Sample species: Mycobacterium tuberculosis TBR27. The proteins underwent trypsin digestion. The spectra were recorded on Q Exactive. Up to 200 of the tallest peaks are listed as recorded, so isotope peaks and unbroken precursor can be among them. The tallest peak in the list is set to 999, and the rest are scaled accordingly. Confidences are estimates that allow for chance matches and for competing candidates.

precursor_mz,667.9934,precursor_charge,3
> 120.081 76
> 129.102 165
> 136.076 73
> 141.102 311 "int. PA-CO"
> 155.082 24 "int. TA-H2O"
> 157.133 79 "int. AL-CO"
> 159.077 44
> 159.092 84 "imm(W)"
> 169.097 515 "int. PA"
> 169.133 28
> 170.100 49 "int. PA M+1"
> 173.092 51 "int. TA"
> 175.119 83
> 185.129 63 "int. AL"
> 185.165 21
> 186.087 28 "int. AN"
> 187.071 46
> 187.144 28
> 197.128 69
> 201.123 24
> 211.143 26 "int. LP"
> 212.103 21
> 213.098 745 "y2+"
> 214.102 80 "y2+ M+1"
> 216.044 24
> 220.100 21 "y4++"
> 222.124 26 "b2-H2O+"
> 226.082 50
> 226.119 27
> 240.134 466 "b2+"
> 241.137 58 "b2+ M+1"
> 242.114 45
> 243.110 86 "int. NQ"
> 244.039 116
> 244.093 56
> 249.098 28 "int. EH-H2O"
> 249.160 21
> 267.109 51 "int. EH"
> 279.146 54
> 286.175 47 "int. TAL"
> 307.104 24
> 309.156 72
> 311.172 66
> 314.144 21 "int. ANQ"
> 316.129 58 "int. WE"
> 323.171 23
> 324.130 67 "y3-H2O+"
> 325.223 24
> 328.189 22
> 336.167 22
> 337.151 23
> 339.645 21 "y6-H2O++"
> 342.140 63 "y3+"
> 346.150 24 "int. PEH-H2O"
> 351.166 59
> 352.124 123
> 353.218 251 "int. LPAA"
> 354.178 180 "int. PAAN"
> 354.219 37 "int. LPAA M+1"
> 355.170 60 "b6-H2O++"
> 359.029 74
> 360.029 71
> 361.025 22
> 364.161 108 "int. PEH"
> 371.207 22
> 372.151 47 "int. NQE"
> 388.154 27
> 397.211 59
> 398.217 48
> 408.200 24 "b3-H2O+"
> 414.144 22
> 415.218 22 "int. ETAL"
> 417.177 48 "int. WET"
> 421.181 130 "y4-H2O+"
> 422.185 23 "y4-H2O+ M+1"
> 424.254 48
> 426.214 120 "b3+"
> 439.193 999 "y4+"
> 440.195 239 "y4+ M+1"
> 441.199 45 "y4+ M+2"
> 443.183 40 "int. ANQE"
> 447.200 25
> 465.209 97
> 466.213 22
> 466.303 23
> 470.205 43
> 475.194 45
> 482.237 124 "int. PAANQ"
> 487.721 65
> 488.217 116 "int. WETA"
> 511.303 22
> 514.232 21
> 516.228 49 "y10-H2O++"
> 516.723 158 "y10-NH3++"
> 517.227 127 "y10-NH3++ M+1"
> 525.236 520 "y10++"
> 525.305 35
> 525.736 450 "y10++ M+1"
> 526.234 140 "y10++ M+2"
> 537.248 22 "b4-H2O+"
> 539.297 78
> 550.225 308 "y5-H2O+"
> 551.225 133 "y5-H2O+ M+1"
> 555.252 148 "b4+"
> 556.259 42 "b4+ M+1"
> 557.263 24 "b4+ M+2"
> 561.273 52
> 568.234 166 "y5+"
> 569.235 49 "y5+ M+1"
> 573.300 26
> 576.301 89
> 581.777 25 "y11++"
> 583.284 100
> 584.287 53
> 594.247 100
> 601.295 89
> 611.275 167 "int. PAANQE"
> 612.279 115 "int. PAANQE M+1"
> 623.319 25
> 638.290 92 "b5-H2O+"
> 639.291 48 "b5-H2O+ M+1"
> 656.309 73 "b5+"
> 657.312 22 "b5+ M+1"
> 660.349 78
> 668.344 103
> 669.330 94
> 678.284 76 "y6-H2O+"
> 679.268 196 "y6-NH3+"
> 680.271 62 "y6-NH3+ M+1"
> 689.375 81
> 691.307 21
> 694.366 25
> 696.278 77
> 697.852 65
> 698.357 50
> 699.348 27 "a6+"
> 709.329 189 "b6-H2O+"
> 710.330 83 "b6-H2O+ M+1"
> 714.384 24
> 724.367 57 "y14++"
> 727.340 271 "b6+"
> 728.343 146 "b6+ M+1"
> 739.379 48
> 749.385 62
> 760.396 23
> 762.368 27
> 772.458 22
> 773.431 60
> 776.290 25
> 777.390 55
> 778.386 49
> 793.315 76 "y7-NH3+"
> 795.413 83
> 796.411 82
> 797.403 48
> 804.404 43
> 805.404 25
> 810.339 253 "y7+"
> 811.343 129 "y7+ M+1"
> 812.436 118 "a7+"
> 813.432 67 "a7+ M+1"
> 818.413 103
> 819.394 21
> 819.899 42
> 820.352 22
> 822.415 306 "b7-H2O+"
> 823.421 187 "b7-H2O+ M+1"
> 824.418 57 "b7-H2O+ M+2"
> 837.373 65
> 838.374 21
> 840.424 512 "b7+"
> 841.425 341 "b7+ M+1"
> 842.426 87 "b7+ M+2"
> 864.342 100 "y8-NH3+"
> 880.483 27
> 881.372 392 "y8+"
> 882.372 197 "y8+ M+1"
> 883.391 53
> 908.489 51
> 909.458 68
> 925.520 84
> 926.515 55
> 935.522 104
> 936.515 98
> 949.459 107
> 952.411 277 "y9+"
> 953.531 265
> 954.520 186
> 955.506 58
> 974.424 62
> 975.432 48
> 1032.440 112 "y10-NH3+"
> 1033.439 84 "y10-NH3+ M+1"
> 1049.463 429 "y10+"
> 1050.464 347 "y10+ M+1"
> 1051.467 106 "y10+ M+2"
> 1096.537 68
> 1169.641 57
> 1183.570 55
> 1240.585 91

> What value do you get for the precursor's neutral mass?
Multiplying (m/z − 1.00728) by 3 gives a neutral mass of 2000.958 Da.

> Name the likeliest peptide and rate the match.
[-17.0265]-QKWETALLPAANQEPEHG, 99%

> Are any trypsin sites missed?
1 left uncut: after K2.